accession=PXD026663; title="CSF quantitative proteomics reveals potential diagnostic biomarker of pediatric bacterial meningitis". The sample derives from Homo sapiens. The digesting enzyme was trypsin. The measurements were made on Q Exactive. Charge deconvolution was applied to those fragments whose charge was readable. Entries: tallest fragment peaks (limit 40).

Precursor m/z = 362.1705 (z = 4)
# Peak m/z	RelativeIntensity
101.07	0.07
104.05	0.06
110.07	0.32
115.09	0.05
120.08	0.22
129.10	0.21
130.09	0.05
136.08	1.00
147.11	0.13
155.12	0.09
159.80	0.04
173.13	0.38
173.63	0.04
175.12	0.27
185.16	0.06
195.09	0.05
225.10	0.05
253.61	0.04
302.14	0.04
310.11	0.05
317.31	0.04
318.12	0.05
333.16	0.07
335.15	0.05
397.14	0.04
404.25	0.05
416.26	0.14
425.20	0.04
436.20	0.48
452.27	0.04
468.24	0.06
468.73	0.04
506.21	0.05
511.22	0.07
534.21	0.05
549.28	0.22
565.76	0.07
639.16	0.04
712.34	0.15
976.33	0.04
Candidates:
- TVDGHSHYLTC[+57.0215]R - almost certain, 99%
Chemical formula: C60H92N20O20S
Matched intensity: 65%
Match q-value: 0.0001
Interpreted peaks: y1 at 175.12, y2 at 335.15, y3 at 436.20, y4 at 549.28, y5 at 712.34, y6^2 at 425.20, y7^2 at 468.73, y9^2 at 565.76, y2-17 at 318.12, a2 at 173.13, internal GH at 195.09, internal HS at 225.10, internal DGH at 310.11, internal DGHS at 397.14, imm. H at 110.07, imm. Y at 136.08